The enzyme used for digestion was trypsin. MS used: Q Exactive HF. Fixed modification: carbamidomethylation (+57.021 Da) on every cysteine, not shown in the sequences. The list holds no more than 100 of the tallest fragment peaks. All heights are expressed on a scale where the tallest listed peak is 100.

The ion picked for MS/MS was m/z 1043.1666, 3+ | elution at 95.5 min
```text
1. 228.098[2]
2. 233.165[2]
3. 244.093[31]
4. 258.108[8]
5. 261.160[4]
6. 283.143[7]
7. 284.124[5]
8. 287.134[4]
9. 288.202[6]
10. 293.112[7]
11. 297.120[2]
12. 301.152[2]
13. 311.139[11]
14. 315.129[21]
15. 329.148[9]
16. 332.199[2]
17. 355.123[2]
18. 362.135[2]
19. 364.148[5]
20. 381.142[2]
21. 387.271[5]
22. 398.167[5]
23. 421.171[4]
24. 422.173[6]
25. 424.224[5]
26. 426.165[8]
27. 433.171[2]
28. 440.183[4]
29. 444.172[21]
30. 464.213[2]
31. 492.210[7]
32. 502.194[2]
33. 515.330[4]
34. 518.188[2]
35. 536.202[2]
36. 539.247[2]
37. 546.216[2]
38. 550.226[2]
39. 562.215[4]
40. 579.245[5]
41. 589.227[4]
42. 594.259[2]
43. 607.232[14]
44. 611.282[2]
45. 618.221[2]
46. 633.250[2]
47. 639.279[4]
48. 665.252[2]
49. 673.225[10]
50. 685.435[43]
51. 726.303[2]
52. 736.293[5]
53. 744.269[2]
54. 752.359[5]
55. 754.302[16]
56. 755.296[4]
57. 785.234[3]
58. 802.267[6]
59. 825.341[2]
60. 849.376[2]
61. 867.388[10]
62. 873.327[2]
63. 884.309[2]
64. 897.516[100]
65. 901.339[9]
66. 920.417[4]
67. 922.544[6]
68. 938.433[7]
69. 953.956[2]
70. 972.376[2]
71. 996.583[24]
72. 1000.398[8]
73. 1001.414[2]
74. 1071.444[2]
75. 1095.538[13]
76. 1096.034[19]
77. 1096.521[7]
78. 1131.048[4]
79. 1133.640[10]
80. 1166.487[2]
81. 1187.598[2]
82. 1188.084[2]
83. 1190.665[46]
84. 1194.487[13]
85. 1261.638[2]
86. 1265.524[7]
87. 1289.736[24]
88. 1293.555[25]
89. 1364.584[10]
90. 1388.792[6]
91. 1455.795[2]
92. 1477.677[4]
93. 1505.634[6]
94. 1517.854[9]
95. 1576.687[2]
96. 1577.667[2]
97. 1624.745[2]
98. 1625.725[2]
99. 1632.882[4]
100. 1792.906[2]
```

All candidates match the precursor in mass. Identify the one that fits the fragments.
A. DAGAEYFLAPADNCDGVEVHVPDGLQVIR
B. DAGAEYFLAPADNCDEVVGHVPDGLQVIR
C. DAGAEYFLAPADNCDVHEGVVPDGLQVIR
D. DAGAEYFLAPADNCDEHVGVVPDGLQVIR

DAGAEYFLAPADNCDEVVGHVPDGLQVIR, candidate B.

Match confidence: 99%
Peak identities: {"897.516": "y8", "1190.665": "y11", "685.435": "y6", "244.093": "b3", "996.583": "y9", "1289.736": "y12", "315.129": "b4", "444.172": "b5", "1096.034": "y20++ M+1", "754.302": "b7", "607.232": "b6", "1095.538": "y20++", "311.139": "YF internal", "1133.640": "y10", "867.388": "b8", "673.225": "PADNCD internal", "1517.854": "y14", "329.148": "AGAE internal", "426.165": "b5-H2O", "258.108": "GAE internal", "938.433": "b9", "283.143": "YF-CO internal", "293.112": "EY internal", "288.202": "y2", "1388.792": "y13", "422.173": "EYF-H2O internal", "424.224": "YFL internal", "364.148": "AEY internal", "387.271": "y3", "736.293": "b7-H2O", "579.245": "a6", "398.167": "PADN internal", "284.124": "PAD internal", "589.227": "b6-H2O", "287.134": "a4", "920.417": "b9-H2O", "1632.882": "y15", "1131.048": "y21++", "261.160": "FL internal", "440.183": "EYF internal", "421.171": "GAEY internal", "515.330": "y4", "233.165": "FL-CO internal", "1792.906": "y16", "849.376": "b8-H2O", "332.199": "FLA internal", "297.120": "b4-H2O", "1187.598": "y22++"}